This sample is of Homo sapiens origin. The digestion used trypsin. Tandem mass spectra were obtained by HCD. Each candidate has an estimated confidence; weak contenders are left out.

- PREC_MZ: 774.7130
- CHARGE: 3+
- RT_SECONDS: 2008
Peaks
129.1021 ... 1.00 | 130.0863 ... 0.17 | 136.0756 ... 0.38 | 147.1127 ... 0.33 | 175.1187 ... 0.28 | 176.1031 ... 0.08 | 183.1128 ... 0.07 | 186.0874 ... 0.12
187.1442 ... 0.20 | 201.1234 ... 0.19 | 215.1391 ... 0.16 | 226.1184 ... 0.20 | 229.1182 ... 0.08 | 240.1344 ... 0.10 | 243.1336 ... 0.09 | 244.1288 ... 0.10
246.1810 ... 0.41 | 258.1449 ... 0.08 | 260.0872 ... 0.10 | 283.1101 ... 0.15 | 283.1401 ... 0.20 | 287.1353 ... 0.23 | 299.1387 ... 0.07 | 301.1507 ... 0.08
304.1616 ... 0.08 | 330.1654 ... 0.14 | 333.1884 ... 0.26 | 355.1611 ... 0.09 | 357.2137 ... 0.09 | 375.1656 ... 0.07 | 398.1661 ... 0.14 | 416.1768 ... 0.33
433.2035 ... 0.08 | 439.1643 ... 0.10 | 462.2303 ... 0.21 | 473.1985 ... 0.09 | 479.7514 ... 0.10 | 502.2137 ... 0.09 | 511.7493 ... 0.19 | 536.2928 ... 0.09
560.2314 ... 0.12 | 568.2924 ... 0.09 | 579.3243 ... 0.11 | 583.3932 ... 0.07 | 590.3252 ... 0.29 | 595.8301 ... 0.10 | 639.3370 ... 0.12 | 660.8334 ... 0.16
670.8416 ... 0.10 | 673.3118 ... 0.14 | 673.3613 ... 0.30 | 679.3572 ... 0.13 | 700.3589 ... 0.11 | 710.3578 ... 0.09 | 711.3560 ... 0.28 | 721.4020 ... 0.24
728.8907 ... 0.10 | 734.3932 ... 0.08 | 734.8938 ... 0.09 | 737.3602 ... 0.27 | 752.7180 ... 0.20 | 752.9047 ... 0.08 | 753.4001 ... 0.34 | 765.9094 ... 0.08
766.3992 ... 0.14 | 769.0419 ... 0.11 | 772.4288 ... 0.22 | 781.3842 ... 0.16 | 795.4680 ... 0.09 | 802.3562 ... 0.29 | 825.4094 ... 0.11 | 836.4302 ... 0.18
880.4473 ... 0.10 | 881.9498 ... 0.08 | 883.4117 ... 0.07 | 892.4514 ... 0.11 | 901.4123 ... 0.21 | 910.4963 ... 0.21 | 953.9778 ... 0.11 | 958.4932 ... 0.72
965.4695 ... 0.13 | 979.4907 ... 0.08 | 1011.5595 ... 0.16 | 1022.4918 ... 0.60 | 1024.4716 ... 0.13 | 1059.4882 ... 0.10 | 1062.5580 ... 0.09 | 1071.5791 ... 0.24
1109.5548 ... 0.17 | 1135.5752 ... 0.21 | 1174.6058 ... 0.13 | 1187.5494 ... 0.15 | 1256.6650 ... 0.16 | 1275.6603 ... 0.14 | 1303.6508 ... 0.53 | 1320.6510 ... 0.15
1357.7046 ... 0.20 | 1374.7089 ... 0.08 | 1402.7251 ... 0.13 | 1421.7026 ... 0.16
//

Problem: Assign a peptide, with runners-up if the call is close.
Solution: GDKDGSLEVTGQLGEVM(+15.99)KESAR [very high, 99%]

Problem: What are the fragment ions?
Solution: 175.1187 is y1+, 240.1344 is internal GSL-H2O, 258.1449 is internal GSL, 260.0872 is internal DGS, 283.1401 is b3-H2O+, 287.1353 is internal TGQ, 301.1507 is b3+, 330.1654 is internal SLE, 333.1884 is y3+, 398.1661 is b4-H2O+, 416.1768 is b4+, 462.2303 is y4+, 473.1985 is b5+, 479.7514 is y9-CH4SO++, 511.7493 is y9++, 536.2928 is y10-CH4SO++, 560.2314 is b6+, 568.2924 is y10++, 590.3252 is y5+, 660.8334 is y12++, 673.3118 is b7+, 673.3613 is y6-CH4SO+, 679.3572 is y13-CH4SO++, 711.3560 is y13++, 737.3602 is y6+, 769.0419 is prec-NH3+++, 772.4288 is y7-CH4SO+, 802.3562 is b8+, 825.4094 is y15++, 836.4302 is y7+, 881.9498 is y16++, 883.4117 is b9-H2O+, 953.9778 is y18++, 958.4932 is y9-CH4SO+, 965.4695 is y8+, 1022.4918 is y9+, 1059.4882 is b11+, 1071.5791 is y10-CH4SO+, 1135.5752 is y10+, 1187.5494 is b12+, 1256.6650 is y12-CH4SO+, 1320.6510 is y12+, 1357.7046 is y13-CH4SO+, 1421.7026 is y13+
Probably co-isolated: M(+15.99)YQTQVSDAGLYR (2+), giving 439.1643 is b3+, 579.3243 is y5+, 781.3842 is y7+, 880.4473 is y8+, 1109.5548 is y10+